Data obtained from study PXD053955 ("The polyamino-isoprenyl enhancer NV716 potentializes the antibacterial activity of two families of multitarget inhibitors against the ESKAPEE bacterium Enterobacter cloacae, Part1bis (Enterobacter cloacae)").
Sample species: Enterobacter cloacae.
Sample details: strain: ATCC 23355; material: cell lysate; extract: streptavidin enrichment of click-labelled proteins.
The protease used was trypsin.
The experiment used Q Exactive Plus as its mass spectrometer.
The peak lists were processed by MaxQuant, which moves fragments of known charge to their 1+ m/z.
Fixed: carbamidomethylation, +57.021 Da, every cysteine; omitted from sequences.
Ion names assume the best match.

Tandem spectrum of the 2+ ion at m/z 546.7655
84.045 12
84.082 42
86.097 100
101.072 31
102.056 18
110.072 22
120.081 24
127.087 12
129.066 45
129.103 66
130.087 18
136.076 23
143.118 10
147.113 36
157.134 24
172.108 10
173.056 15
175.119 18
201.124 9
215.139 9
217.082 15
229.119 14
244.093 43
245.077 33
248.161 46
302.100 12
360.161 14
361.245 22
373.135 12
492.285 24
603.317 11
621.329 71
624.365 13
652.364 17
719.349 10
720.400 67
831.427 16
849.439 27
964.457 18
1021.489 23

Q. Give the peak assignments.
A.
mz,ion
147.11,y1
248.16,y2
361.25,y3
492.29,y4
621.33,y5
720.40,y6
849.44,y7
1021.49,y9
129.07,b2
244.09,b3
373.14,b4
129.10,y1-H2O
130.09,y1-NH3
603.32,y5-H2O
831.43,y7-H2O
101.07,a2
173.06,GD internal
201.12,EV-CO internal
215.14,IT internal
217.08,DE-CO internal
229.12,EV internal
245.08,DE internal
302.10,GDE internal
360.16,VEM internal
84.05,Imm-E-H2O
84.08,Imm-K-NH3
86.10,Imm-L/I
102.06,Imm-E

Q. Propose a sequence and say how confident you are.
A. AGDEVEMITK - almost certain

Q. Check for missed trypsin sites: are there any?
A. None.

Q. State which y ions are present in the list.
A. y1, y2, y3, y4, y5, y6, y7 and y9.

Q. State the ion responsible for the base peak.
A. That peak, m/z 86.097, is Imm-L/I: the immonium ion of leucine or isoleucine.